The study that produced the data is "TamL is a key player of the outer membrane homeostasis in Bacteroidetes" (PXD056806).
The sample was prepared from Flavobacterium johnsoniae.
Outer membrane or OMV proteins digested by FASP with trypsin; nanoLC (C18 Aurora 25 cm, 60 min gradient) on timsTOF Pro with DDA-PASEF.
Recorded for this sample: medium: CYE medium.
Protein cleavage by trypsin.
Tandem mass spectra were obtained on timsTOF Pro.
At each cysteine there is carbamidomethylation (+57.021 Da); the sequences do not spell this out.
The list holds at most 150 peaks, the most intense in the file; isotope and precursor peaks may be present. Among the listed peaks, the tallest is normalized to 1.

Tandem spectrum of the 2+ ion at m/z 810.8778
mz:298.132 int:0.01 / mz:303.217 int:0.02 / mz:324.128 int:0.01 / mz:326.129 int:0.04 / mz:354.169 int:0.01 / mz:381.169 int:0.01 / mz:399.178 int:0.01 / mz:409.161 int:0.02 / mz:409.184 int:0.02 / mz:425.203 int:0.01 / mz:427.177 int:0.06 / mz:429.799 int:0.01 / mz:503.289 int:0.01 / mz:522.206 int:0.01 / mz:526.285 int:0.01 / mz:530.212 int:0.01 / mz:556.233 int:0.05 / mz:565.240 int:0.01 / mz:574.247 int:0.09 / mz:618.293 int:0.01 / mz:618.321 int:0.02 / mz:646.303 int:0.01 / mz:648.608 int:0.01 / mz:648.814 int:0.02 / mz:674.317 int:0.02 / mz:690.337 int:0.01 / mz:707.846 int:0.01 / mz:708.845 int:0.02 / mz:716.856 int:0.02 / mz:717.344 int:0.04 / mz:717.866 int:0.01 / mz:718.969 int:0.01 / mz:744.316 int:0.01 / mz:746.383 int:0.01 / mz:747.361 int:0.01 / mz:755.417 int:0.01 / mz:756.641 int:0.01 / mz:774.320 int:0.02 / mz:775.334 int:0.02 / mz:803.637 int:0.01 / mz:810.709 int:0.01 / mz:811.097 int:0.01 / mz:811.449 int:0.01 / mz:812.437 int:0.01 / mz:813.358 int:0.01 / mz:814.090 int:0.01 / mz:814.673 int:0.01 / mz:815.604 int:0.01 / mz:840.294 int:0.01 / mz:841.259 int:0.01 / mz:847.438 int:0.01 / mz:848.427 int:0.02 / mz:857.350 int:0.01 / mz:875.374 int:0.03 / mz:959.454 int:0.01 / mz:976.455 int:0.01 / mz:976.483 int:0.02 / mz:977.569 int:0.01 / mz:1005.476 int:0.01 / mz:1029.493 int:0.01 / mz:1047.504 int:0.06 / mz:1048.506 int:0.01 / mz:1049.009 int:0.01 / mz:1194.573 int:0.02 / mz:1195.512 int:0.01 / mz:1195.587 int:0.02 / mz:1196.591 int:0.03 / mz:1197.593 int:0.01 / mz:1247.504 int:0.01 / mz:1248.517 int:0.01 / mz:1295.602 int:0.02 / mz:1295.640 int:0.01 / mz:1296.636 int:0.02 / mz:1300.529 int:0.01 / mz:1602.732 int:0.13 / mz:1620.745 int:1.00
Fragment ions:
- 303.217: y2 +KR
- 503.289: y4 +EA
- 618.321: y5 +D
- 746.383: y6 +Q
- 847.438: y7 +T
- 976.483: y8 +E
- 1047.504: y9 +A
- 1194.573: y10 +F
- 1295.602: y11 +T
- 716.856: y12++ +H
- 326.129: b3 +MGH
- 427.177: b4 +T
- 574.247: b5 +F
- 774.320: b7 +AE
- 875.374: b8 +T
- 1247.504: b11 +QDE
- 959.454: y8-NH3
- 1029.493: y9-H2O
- 707.846: y12-H2O++
- 409.161: b4-H2O
- 556.233: b5-H2O
- 857.350: b8-H2O
- 1300.529: b12-H2O
- 298.132: a3
- 1620.745: precursor
- 1048.506: y9 M+1
Putative IDs:
  MGHTFAETQDEAKR (0.99)
Modified residues: none
Calculated mass: 1619.7362 Da
Mass error: +3.0 ppm
Explained intensity: 70%
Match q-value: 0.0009
Protein: Chaperone protein DnaK (dnaK, A5FGL1)
Position in protein: 73-86
Measured neutral mass: 1619.741 Da
Peptide ends: one end was not made by the enzyme
Residues the ladder does not order: M1-G2, K13-R14